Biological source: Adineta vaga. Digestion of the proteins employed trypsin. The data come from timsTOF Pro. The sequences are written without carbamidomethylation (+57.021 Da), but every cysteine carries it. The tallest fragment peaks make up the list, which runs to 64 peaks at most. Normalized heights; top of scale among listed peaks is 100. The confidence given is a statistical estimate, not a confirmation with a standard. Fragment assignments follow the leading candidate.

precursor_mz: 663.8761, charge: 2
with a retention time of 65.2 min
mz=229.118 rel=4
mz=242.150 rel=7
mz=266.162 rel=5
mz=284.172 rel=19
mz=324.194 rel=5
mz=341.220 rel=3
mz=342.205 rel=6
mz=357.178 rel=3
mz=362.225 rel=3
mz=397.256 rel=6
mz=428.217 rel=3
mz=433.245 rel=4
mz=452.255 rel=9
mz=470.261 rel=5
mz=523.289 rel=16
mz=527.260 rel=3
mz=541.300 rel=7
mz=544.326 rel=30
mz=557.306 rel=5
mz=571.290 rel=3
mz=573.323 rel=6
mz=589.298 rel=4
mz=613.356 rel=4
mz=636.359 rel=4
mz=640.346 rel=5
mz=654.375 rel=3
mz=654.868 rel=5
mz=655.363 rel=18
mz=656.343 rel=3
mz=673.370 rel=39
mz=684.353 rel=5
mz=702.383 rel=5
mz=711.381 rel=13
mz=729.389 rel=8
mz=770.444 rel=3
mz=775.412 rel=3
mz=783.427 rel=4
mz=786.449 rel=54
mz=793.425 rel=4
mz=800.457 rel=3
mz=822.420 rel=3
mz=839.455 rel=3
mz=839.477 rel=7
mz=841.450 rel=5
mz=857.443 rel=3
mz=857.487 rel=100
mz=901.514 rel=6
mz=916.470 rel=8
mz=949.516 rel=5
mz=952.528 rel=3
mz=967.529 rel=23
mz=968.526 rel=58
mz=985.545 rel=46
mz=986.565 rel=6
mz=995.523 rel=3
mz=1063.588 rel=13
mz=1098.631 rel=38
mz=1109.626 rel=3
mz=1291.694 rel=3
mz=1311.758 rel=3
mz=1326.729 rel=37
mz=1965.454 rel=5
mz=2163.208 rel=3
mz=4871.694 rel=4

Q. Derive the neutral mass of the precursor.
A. 1325.738 Da, the result of (m/z minus 1.00728) times 2.

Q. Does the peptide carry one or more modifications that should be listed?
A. No, nothing to report.

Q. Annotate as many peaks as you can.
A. b2 229.118, int. LQ 242.150, y2-H2O 266.162, y2 284.172, b3-H2O 324.194, int. VLQ 341.220, b3 342.205, y3 397.256, b4-H2O 452.255, b4 470.261, b5-H2O 523.289, int. EFLH 527.260, b5 541.300, y4 544.326, b6 654.375, precursor-H2O^2 654.868, precursor-NH3^2 655.363, y5-NH3 656.343, y5 673.370, b7 783.427, y6 786.449, y7-H2O 839.477, y7 857.487, y8-H2O 967.529, y8-NH3 968.526, y8 985.545, y9 1098.631

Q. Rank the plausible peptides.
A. EVLQALEFLHK, 0.99